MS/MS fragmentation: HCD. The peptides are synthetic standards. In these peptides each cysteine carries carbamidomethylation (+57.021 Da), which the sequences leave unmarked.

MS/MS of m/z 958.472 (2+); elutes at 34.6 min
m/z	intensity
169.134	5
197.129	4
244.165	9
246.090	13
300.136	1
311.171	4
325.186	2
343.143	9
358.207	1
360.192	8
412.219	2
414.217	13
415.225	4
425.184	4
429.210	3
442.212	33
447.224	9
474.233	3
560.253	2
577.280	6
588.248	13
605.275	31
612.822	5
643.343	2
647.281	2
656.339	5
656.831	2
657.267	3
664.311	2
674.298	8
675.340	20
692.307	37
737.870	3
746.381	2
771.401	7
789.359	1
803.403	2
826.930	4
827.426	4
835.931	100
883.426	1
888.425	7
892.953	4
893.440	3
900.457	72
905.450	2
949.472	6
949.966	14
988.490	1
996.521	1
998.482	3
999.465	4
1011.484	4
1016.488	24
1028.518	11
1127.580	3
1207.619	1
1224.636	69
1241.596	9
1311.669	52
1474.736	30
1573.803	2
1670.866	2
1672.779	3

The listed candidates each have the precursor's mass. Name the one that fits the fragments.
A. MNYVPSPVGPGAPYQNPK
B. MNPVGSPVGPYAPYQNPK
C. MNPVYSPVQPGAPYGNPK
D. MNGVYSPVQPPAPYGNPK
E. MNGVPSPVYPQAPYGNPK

C, namely MNPVYSPVQPGAPYGNPK. The number of matched b and y ions is 18 for A, 13 for B, 29 for C, 11 for D and 11 for E.

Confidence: very high
Peak assignments:
int. PV-CO	169.134
int. PV	197.129
y2+	244.165
b2+	246.090
int. NPV	311.171
int. PVQ	325.186
b3+	343.143
y3+	358.207
int. PVY	360.192
int. SPVQ	412.219
a4+	414.217
y4+	415.225
b4-NH3+	425.184
b4+	442.212
int. PVYS	447.224
int. NPVY	474.233
a5+	577.280
b5-NH3+	588.248
b5+	605.275
y12++	612.822
int. PVYSPV	643.343
y13++	656.339
a6+	664.311
b6-H2O+	674.298
y6+	675.340
b6+	692.307
y14++	737.870
y7+	746.381
b7+	789.359
y8+	803.403
y16-H2O++	826.930
y16-H2O++ iso1	827.426
y16++	835.931
y9-NH3+	883.426
b8+	888.425
y17++	892.953
y9+	900.457
parent-H2O++	949.472
parent-NH3++	949.966
a9+	988.490
b9-H2O+	998.482
b9-NH3+	999.465
y10-NH3+	1011.484
b9+	1016.488
y10+	1028.518
y11+	1127.580
y12-NH3+	1207.619
y12+	1224.636
b12+	1241.596
y13+	1311.669
y14+	1474.736
y15+	1573.803
y16+	1670.866
b16+	1672.779